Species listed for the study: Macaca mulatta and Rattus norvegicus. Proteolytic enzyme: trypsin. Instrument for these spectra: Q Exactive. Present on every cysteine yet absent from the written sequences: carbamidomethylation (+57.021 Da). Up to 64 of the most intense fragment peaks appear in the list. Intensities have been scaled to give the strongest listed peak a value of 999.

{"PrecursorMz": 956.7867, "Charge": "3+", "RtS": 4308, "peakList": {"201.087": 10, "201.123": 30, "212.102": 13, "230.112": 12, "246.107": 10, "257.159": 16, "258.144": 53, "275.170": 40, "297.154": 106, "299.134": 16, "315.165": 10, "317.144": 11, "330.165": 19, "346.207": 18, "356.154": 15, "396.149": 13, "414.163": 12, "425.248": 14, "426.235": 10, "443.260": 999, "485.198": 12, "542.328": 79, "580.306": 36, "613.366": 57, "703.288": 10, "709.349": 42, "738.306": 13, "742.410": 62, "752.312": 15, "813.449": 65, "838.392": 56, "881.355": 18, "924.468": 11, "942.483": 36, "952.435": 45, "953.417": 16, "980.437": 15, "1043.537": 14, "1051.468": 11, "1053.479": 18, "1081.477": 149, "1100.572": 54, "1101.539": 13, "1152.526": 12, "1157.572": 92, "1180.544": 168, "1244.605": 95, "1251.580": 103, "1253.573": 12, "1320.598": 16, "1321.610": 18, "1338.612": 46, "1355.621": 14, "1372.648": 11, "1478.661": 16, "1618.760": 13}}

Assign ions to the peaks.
{"275.17": "y2+", "346.21": "y3+", "443.26": "y4+", "542.33": "y5+", "613.37": "y6+", "742.41": "y7+", "813.45": "y8+", "942.48": "y9+", "1043.54": "y10+", "1157.57": "y12+", "1244.61": "y13+", "201.12": "b2+", "330.17": "b3+", "580.31": "b5+", "709.35": "b6+", "838.39": "b7+", "952.44": "b8+", "1081.48": "b9+", "1180.54": "b10+", "1251.58": "b11+", "1338.61": "b12+", "257.16": "y2-H2O+", "258.14": "y2-NH3+", "425.25": "y4-H2O+", "426.24": "y4-NH3+", "924.47": "y9-H2O+", "1320.60": "b12-H2O+", "1478.66": "b14-H2O+", "1053.48": "a9+", "201.09": "internal EA", "212.10": "internal TQ-H2O", "230.11": "internal TQ", "246.11": "internal SGT", "297.15": "internal PAQ", "299.13": "internal TQS-H2O", "315.17": "internal VASG", "317.14": "internal TQS", "396.15": "internal HEE", "1321.61": "b12-H2O+ M+1"}

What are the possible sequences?
TVEIHEENEVASGTQSGGTEAEAVPAQK
Estimated probability: 0.99

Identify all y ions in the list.
y2, y3, y4, y5, y6, y7, y8, y9, y10, y12 and y13.

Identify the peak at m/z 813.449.
Assignment for m/z 813.449: y8+, i.e. the last 8 residues (AEAVPAQK), charge 1+.

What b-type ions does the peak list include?
b2, b3, b5, b6, b7, b8, b9, b10, b11 and b12.